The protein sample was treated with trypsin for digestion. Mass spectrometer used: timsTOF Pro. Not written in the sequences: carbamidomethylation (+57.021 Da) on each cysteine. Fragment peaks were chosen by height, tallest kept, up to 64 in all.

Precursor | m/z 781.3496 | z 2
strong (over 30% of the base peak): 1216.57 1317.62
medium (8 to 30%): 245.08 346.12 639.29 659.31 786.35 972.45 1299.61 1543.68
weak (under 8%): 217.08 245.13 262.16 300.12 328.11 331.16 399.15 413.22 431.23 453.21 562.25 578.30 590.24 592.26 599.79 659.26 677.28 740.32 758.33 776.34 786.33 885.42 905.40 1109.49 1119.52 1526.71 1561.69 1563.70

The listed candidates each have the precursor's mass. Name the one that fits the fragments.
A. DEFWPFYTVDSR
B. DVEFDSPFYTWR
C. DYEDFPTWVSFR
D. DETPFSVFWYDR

D fits best. Matched b and y ions: 3 for A, 0 for B, 0 for C and 15 for D.

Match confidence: very high, 99%
Ion assignments: 217.08: a2, 245.08: b2, 245.13: int PF, 328.11: b3-H2O, 346.12: b3, 431.23: int PFSV, 453.21: y3, 562.25: a5, 578.30: int PFSVF, 590.24: b5, 599.79: y9-H2O++, 639.29: y4, 659.26: b6-H2O, 659.31: y10++, 677.28: b6, 758.33: b7-H2O, 776.34: b7, 786.35: y5, 885.42: y6, 905.40: b8-H2O, 972.45: y7, 1109.49: b9, 1119.52: y8, 1216.57: y9, 1299.61: y10-H2O, 1317.62: y10, 1561.69: prec